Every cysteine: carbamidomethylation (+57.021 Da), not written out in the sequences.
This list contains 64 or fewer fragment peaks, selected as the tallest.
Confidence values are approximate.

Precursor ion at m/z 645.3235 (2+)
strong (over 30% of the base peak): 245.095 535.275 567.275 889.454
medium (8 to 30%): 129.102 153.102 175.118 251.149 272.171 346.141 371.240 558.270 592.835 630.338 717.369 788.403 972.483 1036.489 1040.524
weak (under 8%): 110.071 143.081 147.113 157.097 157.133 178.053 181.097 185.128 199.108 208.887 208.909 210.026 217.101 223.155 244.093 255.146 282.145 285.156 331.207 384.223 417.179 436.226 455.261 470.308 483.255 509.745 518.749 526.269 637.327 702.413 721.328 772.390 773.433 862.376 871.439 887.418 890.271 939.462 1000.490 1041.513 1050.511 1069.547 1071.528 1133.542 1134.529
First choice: GVPM(+15.99)TASCVVPR
Match confidence: secure
Mods: oxidation on M4
Monoisotopic mass: 1288.6268 Da
Explained intensity: 72%
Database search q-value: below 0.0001
Source protein: Cell division initiation protein (RAM_09100, A0A9R0NTF3)
Position in protein: 20-31
Stretches of unproven order: G1-V2
Annotation: 129.10 is a2; 157.10 is b2; 175.12 is y1; 217.10 is internal PM(+15.99)-CO; 245.10 is internal PM(+15.99); 255.15 is y2-NH3; 272.17 is y2; 346.14 is internal PM(+15.99)T; 371.24 is y3; 417.18 is internal PM(+15.99)TA; 436.23 is y8-H2O(2+); 470.31 is y4; 509.75 is y9-H2O(2+); 518.75 is y9(2+); 535.28 is y10-CH4SO(2+); 558.27 is y10-H2O(2+); 567.28 is y10(2+); 630.34 is y5; 717.37 is y6; 788.40 is y7; 871.44 is y8-H2O; 889.45 is y8; 1036.49 is y9; 1069.55 is y10-CH4SO; 1133.54 is y10

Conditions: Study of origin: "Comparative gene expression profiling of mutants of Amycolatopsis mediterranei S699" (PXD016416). Sample origin: Amycolatopsis mediterranei S699. Experimental condition: material: cells. Cleaved with trypsin. Spectra from Q Exactive.